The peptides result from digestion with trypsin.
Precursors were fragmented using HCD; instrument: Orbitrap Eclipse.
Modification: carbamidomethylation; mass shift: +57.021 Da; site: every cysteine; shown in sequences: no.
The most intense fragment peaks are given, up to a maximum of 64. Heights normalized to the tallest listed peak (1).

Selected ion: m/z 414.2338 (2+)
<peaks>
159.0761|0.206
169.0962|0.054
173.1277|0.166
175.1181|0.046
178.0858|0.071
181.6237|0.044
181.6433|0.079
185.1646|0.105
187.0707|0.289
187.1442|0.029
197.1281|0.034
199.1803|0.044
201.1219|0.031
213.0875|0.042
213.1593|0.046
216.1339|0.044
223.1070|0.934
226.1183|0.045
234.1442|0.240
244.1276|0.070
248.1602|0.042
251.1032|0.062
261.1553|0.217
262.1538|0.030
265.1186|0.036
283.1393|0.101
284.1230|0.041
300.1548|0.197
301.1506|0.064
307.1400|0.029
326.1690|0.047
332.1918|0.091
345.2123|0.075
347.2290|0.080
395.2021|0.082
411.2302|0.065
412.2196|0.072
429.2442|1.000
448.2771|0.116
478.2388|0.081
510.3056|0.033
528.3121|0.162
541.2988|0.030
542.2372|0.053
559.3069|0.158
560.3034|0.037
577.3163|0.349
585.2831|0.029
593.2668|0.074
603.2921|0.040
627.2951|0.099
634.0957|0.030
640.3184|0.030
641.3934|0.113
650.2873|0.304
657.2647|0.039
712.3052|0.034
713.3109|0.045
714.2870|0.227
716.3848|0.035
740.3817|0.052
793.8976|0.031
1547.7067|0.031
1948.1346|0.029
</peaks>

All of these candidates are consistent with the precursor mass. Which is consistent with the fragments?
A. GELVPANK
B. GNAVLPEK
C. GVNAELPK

Which one? A, GELVPANK. Totals of matched b and y ions: 7 for A, 0 for B and 0 for C.

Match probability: 99%
Ion assignments: y_4 at 429.24 | b_2 at 187.07 | y_2 at 261.16 | a_2 at 159.08 | b_3 at 300.15 | y_5 at 528.31 | y_6 at 641.39 | int(PAN) at 283.14 | y_3 at 332.19 | y_4-NH3 at 412.22 | y_2-NH3 at 244.13
Another precursor seems to contribute: SYETLSK, 2+, precursor 414.21. Ions: y_2 at 234.14 | b_2 at 251.10 | y_3 at 347.23 | y_4 at 448.28 | y_5 at 577.32 | y_6 at 740.38